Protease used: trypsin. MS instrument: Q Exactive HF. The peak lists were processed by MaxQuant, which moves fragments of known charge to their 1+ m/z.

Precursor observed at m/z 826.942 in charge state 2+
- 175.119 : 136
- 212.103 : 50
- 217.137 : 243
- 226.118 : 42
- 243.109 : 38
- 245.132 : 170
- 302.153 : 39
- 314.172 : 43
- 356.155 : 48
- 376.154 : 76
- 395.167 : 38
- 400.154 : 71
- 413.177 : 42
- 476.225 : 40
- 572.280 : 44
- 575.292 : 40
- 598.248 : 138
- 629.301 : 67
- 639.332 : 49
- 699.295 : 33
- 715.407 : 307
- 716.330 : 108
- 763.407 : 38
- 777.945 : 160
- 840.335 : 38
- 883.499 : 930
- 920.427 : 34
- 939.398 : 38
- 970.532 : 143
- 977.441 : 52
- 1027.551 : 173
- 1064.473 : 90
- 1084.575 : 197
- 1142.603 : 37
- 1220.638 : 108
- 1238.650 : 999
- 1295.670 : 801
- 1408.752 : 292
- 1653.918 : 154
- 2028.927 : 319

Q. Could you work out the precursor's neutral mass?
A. Evaluating 2 × (m/z − 1.00728) gives 1651.869 Da.

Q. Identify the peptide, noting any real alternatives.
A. MLLGPGGGSPAPATSLAR (99%)

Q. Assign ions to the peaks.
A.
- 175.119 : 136 y1
- 212.103 : 50 int(GPG)
- 217.137 : 243 a2
- 226.118 : 42 ?
- 243.109 : 38 ?
- 245.132 : 170 b2
- 302.153 : 39 ?
- 314.172 : 43 ?
- 356.155 : 48 int(PGGGS)
- 376.154 : 76 ?
- 395.167 : 38 ?
- 400.154 : 71 ?
- 413.177 : 42 ?
- 476.225 : 40 ?
- 572.280 : 44 ?
- 575.292 : 40 ?
- 598.248 : 138 ?
- 629.301 : 67 ?
- 639.332 : 49 y15-H2O^2
- 699.295 : 33 ?
- 715.407 : 307 y7
- 716.330 : 108 ?
- 763.407 : 38 ?
- 777.945 : 160 ?
- 840.335 : 38 ?
- 883.499 : 930 y9
- 920.427 : 34 ?
- 939.398 : 38 ?
- 970.532 : 143 y10
- 977.441 : 52 ?
- 1027.551 : 173 y11
- 1064.473 : 90 ?
- 1084.575 : 197 y12
- 1142.603 : 37 ?
- 1220.638 : 108 y14-H2O
- 1238.650 : 999 y14
- 1295.670 : 801 y15
- 1408.752 : 292 y16
- 1653.918 : 154 ?
- 2028.927 : 319 ?

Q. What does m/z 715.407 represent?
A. That peak, m/z 715.407, is y7: the last 7 residues (PATSLAR), charge 1+.

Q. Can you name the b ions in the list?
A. b2.

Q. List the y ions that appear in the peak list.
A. y1, y7, y9, y10, y11, y12, y14, y15 and y16.